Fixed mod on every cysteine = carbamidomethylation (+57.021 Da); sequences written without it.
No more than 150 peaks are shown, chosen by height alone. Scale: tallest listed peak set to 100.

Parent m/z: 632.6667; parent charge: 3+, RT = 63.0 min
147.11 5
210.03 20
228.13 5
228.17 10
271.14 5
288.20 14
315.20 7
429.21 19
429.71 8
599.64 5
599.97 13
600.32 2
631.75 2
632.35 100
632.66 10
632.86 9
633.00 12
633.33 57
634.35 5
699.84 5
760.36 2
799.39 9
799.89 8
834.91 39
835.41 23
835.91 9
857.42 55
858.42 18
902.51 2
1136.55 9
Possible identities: {"VKAAQYVAAHPGEVCPAK": 0.99}
Modifications: only the fixed ones; Elemental formula: C84H134N24O24S; Calculated monoisotopic mass: 1894.9724 Da; Share of listed intensity explained: 52%; Bonds covered: 8 of 17; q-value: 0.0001; Protein's organism: Pseudomonas putida; Neutral mass: 1894.978 Da; Residues the ladder does not order: V1-K2, A4-Q5, Y6-V7, P11-C15, P16-A17
Identified fragments: 857.42 [y8+], 834.91 [y16++], 835.41 [y16++ M+1], 429.21 [y8++], 858.42 [y8+ M+1], 633.00 [precursor+++ M+1], 228.17 [b2+], 632.66 [precursor+++], 799.39 [y15++], 1136.55 [y11+], 835.91 [y16++ M+2], 799.89 [y15++ M+1], 429.71 [y8++ M+1], 315.20 [y3+], 147.11 [y1+], 699.84 [y13++], 271.14 [int. AAQ], 902.51 [b9+]

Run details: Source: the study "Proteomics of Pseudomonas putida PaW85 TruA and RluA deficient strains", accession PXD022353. The biological material was derived from Pseudomonas putida KT2440. The sample: strain: PaW85 (KT2440 isogenic); material: whole cells; genotype: truA deletion; medium: M9 glucose + casamino acids; time: mid-log phase. The proteins underwent trypsin digestion. Instrument | LTQ Orbitrap XL.